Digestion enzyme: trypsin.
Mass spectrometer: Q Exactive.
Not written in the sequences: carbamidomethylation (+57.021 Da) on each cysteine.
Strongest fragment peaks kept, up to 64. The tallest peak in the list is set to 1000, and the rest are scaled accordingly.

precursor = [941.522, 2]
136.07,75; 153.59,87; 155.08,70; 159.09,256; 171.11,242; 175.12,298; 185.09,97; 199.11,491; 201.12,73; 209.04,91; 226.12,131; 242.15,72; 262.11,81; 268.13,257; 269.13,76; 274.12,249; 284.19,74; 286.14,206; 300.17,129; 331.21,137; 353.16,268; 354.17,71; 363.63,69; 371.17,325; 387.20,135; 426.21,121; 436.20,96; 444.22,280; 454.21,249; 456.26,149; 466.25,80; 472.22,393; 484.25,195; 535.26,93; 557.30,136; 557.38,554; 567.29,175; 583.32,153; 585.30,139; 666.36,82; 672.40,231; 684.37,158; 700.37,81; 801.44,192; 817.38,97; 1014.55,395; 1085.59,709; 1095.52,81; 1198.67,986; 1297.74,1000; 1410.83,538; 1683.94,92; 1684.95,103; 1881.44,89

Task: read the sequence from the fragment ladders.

Charge 2+ and m/z 941.522 put the neutral mass of the precursor at 1881.029 Da.

y-ion ladder, read starting at the C-terminus, from H2O plus a proton (19.018):
y1 175.12: +156.10 = R
y 331.21: +156.09 = perhaps R, or G + V (order unknown)
y 557.38: +226.17 = tentatively L/I + L/I
y 672.40: +115.02 = D
y 801.44: +129.04 = E
y 1014.55: +213.11 = perhaps G + R, or N + V (order unknown)
y 1085.59: +71.04 = A
y 1198.67: +113.08 = L/I
y 1297.74: +99.07 = V
y 1410.83: +113.09 = L/I
y 1683.94: +273.11 = perhaps C(+57.02) + L/I, or S + W (order unknown)
Whole peptide (MH+) minus the last y ion: 198.10 = perhaps P + T (order unknown)

Start at 1.007 (a proton) and follow the b series from the N-terminus:
b2 199.11: +198.10 = perhaps P + T (order unknown)
b3 286.14: +87.03 = S
b4 472.22: +186.08 = W
b5 585.30: +113.08 = L/I
b6 684.37: +99.07 = V

Reading, N- to C-terminus: [198.10]SWLVLA[213.11]ED[226.17][156.09]R (unresolved stretches are given as masses). Read L as L or I.

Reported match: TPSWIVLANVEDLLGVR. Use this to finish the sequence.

Gap 198.10 -> TP (198.100)
Gap 213.11 -> NV (213.111)
Gap 226.17 -> LL (226.168)
Gap 156.09 -> GV (156.090)
Peptide mass: 1881.036 Da (calculated).

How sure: confident
Peak annotations: 159.09: imm(W), 171.11: a2+, 175.12: y1+, 185.09: internal PS, 199.11: b2+, 268.13: b3-H2O+, 274.12: internal SW, 284.19: internal VLA, 286.14: b3+, 300.17: internal WI, 331.21: y3+, 353.16: internal PSW-H2O, 371.17: internal PSW, 387.20: internal SWI, 444.22: a4+, 454.21: b4-H2O+, 472.22: b4+, 484.25: internal PSWI, 557.30: a5+, 557.38: y5+, 567.29: b5-H2O+, 583.32: internal PSWIV, 585.30: b5+, 666.36: b6-H2O+, 672.40: y6+, 684.37: b6+, 801.44: y7+, 1014.55: y9+, 1085.59: y10+, 1198.67: y11+, 1297.74: y12+, 1410.83: y13+, 1683.94: y15+, 1684.95: y15+ M+1